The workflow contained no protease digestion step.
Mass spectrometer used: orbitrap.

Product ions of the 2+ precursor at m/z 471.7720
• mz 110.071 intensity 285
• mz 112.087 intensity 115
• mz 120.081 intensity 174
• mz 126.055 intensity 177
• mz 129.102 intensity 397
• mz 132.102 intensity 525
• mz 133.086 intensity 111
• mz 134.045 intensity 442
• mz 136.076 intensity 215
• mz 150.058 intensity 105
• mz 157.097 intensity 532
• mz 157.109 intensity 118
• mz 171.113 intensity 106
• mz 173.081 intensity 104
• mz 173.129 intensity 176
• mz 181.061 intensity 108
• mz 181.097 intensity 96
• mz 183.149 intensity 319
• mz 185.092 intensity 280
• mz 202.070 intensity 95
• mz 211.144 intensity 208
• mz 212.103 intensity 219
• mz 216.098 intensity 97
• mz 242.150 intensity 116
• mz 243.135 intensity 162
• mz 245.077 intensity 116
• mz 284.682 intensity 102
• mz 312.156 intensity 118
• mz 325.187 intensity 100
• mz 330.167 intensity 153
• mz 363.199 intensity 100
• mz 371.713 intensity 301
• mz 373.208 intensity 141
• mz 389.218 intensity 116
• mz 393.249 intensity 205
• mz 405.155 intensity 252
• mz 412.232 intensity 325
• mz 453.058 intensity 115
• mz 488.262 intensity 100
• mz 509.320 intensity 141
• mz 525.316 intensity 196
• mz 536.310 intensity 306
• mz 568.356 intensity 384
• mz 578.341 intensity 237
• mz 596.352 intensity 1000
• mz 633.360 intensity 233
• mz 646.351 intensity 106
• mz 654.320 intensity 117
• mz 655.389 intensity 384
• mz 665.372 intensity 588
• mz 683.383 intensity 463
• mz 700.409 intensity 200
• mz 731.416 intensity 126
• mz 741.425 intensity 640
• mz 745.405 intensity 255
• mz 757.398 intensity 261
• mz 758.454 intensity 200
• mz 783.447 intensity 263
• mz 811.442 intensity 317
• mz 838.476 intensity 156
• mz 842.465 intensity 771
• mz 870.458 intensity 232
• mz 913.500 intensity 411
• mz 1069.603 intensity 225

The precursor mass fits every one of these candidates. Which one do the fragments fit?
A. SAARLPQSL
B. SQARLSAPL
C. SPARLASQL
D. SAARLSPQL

C
b and y ions with a match: 3 for A, 3 for B, 8 for C and 3 for D.

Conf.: near certain, 99%
Matched peaks:
y1 132.102
y7 758.454
b2 185.092
b4 412.232
b5 525.316
b6 596.352
b7 683.383
b8 811.442
y2-H2O 242.150
y2-NH3 243.135
y3-NH3 330.167
y7-NH3 741.425
y8-NH3 838.476
b6-H2O 578.341
b7-H2O 665.372
a2 157.097
a6 568.356
a7 655.389
a8 783.447
internal PARLA 509.320
immonium R-NH3 112.087